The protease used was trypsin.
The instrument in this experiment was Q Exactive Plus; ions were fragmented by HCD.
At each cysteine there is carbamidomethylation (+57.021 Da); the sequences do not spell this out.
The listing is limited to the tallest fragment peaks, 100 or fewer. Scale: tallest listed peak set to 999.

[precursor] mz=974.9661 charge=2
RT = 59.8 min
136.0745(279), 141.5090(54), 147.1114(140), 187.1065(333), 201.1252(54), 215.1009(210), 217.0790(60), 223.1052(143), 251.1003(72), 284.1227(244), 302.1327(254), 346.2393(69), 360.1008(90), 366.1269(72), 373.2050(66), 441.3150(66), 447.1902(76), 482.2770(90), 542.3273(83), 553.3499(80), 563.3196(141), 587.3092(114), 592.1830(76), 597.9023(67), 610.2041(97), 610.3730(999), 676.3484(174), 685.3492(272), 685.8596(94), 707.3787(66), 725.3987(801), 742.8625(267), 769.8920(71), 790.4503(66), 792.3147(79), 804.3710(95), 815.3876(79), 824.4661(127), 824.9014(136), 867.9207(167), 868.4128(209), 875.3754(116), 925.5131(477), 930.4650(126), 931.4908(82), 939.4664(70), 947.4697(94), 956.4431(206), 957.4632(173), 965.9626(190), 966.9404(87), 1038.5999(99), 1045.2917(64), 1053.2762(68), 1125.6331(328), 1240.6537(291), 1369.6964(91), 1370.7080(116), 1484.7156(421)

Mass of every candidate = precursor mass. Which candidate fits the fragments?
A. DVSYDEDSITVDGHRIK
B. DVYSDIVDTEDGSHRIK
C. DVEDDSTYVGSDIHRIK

The answer is A. The b and y ion matches total 17 for A, 8 for B and 5 for C.

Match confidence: 99%
Interpreted peaks: 147.1114 [y_1]; 553.3499 [y_4]; 610.3730 [y_5]; 725.3987 [y_6]; 824.4661 [y_7]; 925.5131 [y_8]; 1038.5999 [y_9]; 1125.6331 [y_10]; 563.3196 [y_10^2+]; 1240.6537 [y_11]; 1369.6964 [y_12]; 685.3492 [y_12^2+]; 1484.7156 [y_13]; 742.8625 [y_13^2+]; 867.9207 [y_15^2+]; 215.1009 [b_2]; 302.1327 [b_3]; 707.3787 [y_6-H2O]; 676.3484 [y_12-H2O^2+]; 815.3876 [y_14-H2O^2+]; 284.1227 [b_3-H2O]; 447.1902 [b_4-H2O]; 187.1065 [a_2]; 965.9626 [parent-H2O^2+]; 223.1052 [internal-SY-CO]; 251.1003 [internal-SY]; 360.1008 [internal-DED]; 366.1269 [internal-SYD]; 136.0745 [imm Y]; 1370.7080 [y_12 isotope]